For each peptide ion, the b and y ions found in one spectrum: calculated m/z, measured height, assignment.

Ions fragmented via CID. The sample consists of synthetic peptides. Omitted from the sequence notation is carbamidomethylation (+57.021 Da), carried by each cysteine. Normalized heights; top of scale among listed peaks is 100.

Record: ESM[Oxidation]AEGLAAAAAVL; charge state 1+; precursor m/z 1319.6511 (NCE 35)
805.340(2%) (b(8))
876.377(4%) (b(9))
947.414(10%) (b(10))
1018.451(21%) (b(11))
1089.488(40%) (b(12))
1188.557(100%) (b(13))

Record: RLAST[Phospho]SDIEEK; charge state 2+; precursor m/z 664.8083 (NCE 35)
270.192(20%) (b(2))
276.155(45%) (y(2))
341.230(13%) (b(3))
405.198(13%) (y(3))
406.171(2%) (b(7)(2+))
428.262(7%) (b(4))
494.697(3%) (y(8)(2+))
518.282(100%) (y(4))
527.234(3%) (b(9)(2+))
530.216(2%) (y(9)(2+))
586.758(2%) (y(10)(2+))
591.756(7%) (b(10)(2+))
609.276(9%) (b(5))
633.309(22%) (y(5))
696.308(6%) (b(6))
720.341(85%) (y(6))
811.335(61%) (b(7))
901.355(4%) (y(7))
924.419(25%) (b(8))
988.387(6%) (y(8))
1053.461(66%) (b(9))
1059.424(17%) (y(9))
1172.508(3%) (y(10))
1182.504(27%) (b(10))

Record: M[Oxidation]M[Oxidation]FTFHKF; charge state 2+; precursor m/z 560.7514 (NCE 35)
166.086(1%) (y(1))
294.181(13%) (y(2))
295.078(10%) (b(2))
413.716(6%) (y(6)(2+))
414.164(13%) (b(6)(2+))
431.240(9%) (y(3))
442.146(5%) (b(3))
478.212(100%) (b(7)(2+))
487.234(15%) (y(7)(2+))
543.194(31%) (b(4))
578.309(5%) (y(4))
679.356(6%) (y(5))
690.263(1%) (b(5))
826.425(17%) (y(6))
827.321(19%) (b(6))
955.416(3%) (b(7))
973.460(2%) (y(7))

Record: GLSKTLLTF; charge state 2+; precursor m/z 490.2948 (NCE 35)
166.086(48%) (y(1))
171.113(15%) (b(2))
244.147(7%) (b(5)(2+))
258.145(11%) (b(3))
267.134(76%) (y(2))
357.231(3%) (b(7)(2+))
361.726(4%) (y(6)(2+))
380.218(32%) (y(3))
386.240(7%) (b(4))
405.242(5%) (y(7)(2+))
407.755(23%) (b(8)(2+))
461.784(24%) (y(8)(2+))
594.350(7%) (y(5))
600.372(47%) (b(6))
713.456(89%) (b(7))
722.445(8%) (y(6))
809.477(64%) (y(7))
814.503(100%) (b(8))

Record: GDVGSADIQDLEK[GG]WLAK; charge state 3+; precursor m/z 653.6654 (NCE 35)
272.124(3%) (b(3))
329.146(1%) (b(4))
416.178(2%) (b(5))
501.293(1%) (y(7)(2+))
517.313(1%) (y(4))
558.806(1%) (y(8)(2+))
679.377(3%) (y(10)(2+))
736.891(9%) (y(11)(2+))
772.409(10%) (y(12)(2+))
815.925(17%) (y(13)(2+))
843.384(1%) (b(9))
844.436(100%) (y(14)(2+))
893.970(6%) (y(15)(2+))

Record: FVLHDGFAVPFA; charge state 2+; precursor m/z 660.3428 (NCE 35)
237.123(2%) (y(2))
334.176(50%) (y(3))
335.171(7%) (b(6)(2+))
433.245(3%) (y(4))
542.285(5%) (b(10)(2+))
586.809(1%) (y(11)(2+))
612.314(1%) (b(5))
615.819(8%) (b(11)(2+))
651.350(20%) (y(6))
816.404(2%) (b(7))
887.441(4%) (b(8))
986.509(100%) (b(9))

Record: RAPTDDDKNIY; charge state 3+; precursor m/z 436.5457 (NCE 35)
182.081(12%) (y(1))
328.654(1%) (b(6)(2+))
384.182(2%) (y(6)(2+))
507.236(2%) (b(9)(2+))
541.273(2%) (b(5))
563.778(100%) (b(10)(2+))
652.330(1%) (y(5))

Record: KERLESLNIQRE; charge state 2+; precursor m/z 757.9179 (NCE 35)
304.162(2%) (y(2))
372.206(2%) (b(6)(2+))
414.246(6%) (b(3))
432.220(2%) (y(3))
485.769(1%) (b(8)(2+))
527.330(2%) (b(4))
542.311(2%) (b(9)(2+))
545.304(4%) (y(4))
551.299(2%) (y(9)(2+))
606.341(3%) (b(10)(2+))
629.349(45%) (y(10)(2+))
656.373(20%) (b(5))
659.347(4%) (y(5))
684.391(35%) (b(11)(2+))
693.870(100%) (y(11)(2+))
743.405(4%) (b(6))
772.431(3%) (y(6))
856.489(4%) (b(7))
859.463(31%) (y(7))
970.532(11%) (b(8))
988.506(9%) (y(8))
1083.616(8%) (b(9))
1101.590(20%) (y(9))
1211.674(6%) (b(10))